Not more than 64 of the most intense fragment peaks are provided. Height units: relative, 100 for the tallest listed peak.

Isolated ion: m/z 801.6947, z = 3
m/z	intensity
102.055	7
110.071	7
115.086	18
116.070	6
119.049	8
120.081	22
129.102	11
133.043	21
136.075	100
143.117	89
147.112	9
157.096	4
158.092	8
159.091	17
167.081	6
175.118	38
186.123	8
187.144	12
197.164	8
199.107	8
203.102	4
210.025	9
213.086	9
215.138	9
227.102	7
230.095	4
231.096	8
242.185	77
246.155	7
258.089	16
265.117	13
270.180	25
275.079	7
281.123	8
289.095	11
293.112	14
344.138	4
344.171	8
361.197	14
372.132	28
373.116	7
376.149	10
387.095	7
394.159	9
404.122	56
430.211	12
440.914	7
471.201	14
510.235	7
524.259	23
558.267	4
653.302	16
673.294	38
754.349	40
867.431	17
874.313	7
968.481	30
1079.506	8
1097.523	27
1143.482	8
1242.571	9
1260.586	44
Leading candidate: [Carbamidomethyl]-LVC[Carbamidomethyl]QDPC[Carbamidomethyl]NVYETLTEYWR
Confidence: 0.70
Neutral mass: 2402.062 Da
Peaks accounted for:
* 136.075 = imm Y
* 143.117 = a1
* 242.185 = a2
* 404.122 = int C[Carbamidomethyl]QD
* 1260.586 = y9
* 754.349 = y5
* 175.118 = y1
* 673.294 = b5
* 968.481 = y7
* 372.132 = int PC[Carbamidomethyl]N
* 1097.523 = y8
* 270.180 = b2
* 524.259 = y3
* 133.043 = imm C(cam)
* 159.091 = imm W
* 867.431 = y6
* 258.089 = int PC[Carbamidomethyl]
* 653.302 = y4
* 471.201 = int PC[Carbamidomethyl]NV
* 293.112 = int YE
* 361.197 = y2
* 265.117 = int YE-CO
* 430.211 = b3
* 187.144 = int TL-CO
* 289.095 = int C[Carbamidomethyl]Q
* 376.149 = int YET-H2O
* 394.159 = int YET
* 1242.571 = y9-H2O
* 213.086 = int DP
* 215.138 = int TL
* 158.092 = y1-NH3
* 231.096 = int ET
* 1079.506 = y8-H2O
* 1143.482 = b9
* 344.171 = y2-NH3
* 373.116 = int DPC[Carbamidomethyl]
* 275.079 = int C[Carbamidomethyl]N
* 102.055 = imm E
* 230.095 = int PC[Carbamidomethyl]-CO
* 558.267 = b4
* 203.102 = int ET-CO

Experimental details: Species of origin: Rattus norvegicus. The sample: method: nanoLC-MS/MS, data-dependent acquisition, label-free. Proteins were proteolysed with trypsin.